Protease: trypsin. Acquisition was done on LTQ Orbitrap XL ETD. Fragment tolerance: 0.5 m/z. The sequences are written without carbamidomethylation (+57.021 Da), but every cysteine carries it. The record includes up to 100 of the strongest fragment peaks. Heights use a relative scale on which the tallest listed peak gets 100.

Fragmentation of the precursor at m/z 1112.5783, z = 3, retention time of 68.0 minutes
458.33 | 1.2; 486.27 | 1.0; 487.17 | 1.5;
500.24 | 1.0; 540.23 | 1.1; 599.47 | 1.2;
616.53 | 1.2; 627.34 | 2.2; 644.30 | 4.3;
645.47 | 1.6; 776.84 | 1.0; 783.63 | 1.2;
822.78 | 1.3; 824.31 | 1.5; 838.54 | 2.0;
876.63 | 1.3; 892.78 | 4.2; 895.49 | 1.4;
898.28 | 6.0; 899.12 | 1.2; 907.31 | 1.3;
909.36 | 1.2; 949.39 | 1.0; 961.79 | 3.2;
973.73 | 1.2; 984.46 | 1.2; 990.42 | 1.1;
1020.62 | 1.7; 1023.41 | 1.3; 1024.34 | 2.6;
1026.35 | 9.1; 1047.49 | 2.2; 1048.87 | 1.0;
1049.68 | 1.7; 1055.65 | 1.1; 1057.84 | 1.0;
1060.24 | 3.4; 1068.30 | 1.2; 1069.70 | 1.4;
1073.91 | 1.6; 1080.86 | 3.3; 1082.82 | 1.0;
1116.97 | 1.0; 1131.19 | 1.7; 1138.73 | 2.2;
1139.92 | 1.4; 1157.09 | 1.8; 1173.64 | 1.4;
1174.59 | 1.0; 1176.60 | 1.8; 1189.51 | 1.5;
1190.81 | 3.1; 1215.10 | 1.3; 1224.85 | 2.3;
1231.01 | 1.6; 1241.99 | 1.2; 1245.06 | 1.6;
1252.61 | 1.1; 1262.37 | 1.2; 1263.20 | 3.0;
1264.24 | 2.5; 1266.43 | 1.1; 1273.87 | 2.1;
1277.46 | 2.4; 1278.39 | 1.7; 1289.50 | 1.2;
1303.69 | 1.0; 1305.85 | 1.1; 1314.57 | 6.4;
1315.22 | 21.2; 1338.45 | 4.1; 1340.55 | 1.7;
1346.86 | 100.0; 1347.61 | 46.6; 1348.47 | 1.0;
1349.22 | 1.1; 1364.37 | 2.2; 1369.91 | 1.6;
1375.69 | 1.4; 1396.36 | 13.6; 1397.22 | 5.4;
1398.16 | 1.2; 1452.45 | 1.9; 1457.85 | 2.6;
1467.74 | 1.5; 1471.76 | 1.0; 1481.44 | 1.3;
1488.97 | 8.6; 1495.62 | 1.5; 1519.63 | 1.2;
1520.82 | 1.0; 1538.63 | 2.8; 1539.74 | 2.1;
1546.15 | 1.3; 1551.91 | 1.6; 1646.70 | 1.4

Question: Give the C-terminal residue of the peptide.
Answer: K, that is, lysine.

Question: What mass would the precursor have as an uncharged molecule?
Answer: Mass (neutral) 3334.713 Da, computed as (m/z − 1.00728) × 3.

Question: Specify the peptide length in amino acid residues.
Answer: It has 29 residues.

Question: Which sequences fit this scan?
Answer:
1. LFVGQVPAM[Oxidation]TTEEQLRPVFEPYGELLEVK (near certain)

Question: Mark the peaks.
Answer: 627.34 [b6-NH3] | 644.30 [b6] | 645.47 [b6 isotope] | 898.28 [y23 3+] | 1026.35 [y27 3+] | 1047.49 [y9] | 1080.86 [b19 2+] | 1138.73 [y19 2+] | 1346.86 [y23 2+] | 1396.36 [y24 2+] | 1488.97 [y26 2+] | 1538.63 [y27 2+]

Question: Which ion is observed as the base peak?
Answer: The peak at m/z 1346.86 is assigned to y23 2+, which represents the last 23 residues (PAMTTEEQLRPVFEPYGELLEVK), charge 2+.

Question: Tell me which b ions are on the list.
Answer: b6 and b19.